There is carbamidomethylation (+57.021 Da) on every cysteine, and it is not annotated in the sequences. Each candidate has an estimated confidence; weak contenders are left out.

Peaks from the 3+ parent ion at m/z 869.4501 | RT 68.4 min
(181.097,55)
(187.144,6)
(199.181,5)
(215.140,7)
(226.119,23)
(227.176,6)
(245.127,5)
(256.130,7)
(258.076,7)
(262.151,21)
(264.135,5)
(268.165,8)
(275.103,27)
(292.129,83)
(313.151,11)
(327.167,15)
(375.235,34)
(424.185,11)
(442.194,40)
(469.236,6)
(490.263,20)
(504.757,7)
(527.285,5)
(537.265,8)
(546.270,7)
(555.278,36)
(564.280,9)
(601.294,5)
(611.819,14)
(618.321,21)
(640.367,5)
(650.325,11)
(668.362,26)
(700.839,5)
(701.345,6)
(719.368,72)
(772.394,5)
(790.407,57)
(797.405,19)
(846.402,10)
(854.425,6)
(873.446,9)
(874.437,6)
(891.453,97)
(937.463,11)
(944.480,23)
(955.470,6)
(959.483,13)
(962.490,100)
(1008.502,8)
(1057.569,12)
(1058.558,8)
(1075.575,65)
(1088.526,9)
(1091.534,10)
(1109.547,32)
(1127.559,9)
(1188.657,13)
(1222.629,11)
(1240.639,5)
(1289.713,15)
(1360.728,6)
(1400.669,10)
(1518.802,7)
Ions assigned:
y2 +SR 262.151
y3 +L 375.235
y4 +D 490.263
y5 +Q 618.321
y6 +T 719.368
y7 +A 790.407
y8 +T 891.453
y9 +A 962.490
y10 +L 1075.575
y11 +L 1188.657
y12 +T 1289.713
y15 +GTA 1518.802
b2 +YQ 292.129
b7 846.402
b8 +L 959.483
b9 +E 1088.526
y2-NH3 245.127
y5-NH3 601.294
y7-H2O 772.394
y8-H2O 873.446
y9-H2O 944.480
y10-H2O 1057.569
b2-NH3 275.103
b13-H2O 1400.669
a2 264.135
internal-TL-CO 187.144
internal-LL-CO 199.181
internal-TL 215.140
internal-QP 226.119
internal-LL 227.176
internal-PQT 327.167
internal-PQTD 442.194
internal-PQTDL 555.278
internal-PQTDLL 668.362
Top hit: YQPQTDLLEGTATLLATATQDLSR (confidence 0.99)
Calculated monoisotopic mass: 2605.3235 Da
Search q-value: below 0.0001

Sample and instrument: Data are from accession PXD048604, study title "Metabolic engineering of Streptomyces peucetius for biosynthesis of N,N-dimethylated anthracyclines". The sample was obtained from Streptomyces peucetius subsp. caesius. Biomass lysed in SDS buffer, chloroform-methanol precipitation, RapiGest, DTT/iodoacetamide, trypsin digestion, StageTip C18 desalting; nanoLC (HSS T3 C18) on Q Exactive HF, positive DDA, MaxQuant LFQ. Proteolytic enzyme: trypsin. Run on Q Exactive HF, fragmented with HCD.